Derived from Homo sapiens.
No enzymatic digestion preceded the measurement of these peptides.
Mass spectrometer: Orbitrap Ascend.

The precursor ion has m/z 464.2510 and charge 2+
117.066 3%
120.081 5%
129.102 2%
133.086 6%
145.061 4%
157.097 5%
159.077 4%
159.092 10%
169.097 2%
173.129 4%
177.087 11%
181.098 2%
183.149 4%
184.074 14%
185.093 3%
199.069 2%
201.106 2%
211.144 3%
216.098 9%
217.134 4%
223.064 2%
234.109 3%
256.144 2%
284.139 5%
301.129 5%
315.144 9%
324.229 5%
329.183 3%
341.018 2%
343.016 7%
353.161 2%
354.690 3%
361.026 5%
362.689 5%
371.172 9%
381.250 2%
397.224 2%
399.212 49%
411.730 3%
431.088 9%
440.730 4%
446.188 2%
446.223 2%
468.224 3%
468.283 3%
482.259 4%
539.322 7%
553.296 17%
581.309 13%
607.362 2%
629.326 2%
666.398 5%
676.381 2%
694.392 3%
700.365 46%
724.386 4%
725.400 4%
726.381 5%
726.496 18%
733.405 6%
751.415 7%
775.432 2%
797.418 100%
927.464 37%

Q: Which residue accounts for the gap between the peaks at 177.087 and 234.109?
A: The gap amounts to 57.022; the matching residue is glycine (G) at residue mass 57.021.

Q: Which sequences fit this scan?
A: SPWPLLGSA (99%)

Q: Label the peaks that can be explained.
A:
* 177.087 = y2
* 234.109 = y3
* 185.093 = b2
* 371.172 = b3
* 468.224 = b4
* 581.309 = b5
* 694.392 = b6
* 751.415 = b7
* 159.077 = y2-18
* 216.098 = y3-18
* 329.183 = y4-18
* 539.322 = y6-18
* 725.400 = y7-18
* 353.161 = b3-18
* 676.381 = b6-18
* 733.405 = b7-18
* 157.097 = a2
* 666.398 = a6
* 159.092 = imm. W

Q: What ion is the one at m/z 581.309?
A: m/z 581.309 is b5: the first 5 residues (SPWPL), charge 1+.

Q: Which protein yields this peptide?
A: Receptor-type tyrosine-protein phosphatase kappa (PTPRK, Q15262), residues 19 to 27.

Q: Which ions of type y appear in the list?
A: y2 and y3.